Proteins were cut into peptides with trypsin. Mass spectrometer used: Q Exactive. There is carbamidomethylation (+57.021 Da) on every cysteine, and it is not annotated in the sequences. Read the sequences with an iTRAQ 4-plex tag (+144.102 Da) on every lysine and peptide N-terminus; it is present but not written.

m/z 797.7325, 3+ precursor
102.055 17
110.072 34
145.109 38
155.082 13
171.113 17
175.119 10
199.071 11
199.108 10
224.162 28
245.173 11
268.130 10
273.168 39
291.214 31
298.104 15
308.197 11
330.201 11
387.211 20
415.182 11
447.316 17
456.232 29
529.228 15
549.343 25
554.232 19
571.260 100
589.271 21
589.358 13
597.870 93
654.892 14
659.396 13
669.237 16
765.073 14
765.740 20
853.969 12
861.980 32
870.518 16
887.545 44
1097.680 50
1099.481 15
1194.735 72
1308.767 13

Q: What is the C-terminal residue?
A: Lysine, K.

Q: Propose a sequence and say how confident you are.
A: QNS(+79.97)DPTSENPPLPTRIEK - 98%

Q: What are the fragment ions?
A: 102.055 imm(E) | 145.109 tag ion | 171.113 PT-CO internal | 199.108 PT internal | 245.173 a1 | 273.168 b1 | 291.214 y1 | 308.197 PPL internal | 387.211 b2 | 415.182 PTSE internal | 456.232 b3-H3PO4 | 529.228 PTSEN internal | 549.343 y8^2 | 571.260 b4-H3PO4 | 589.358 y9-NH3^2 | 597.870 y9^2 | 654.892 y10^2 | 669.237 b4 | 765.073 prec-H3PO4^3 | 861.980 y14^2 | 870.518 y6-NH3 | 887.545 y6 | 1097.680 y8 | 1099.481 b9-H3PO4 | 1194.735 y9 | 1308.767 y10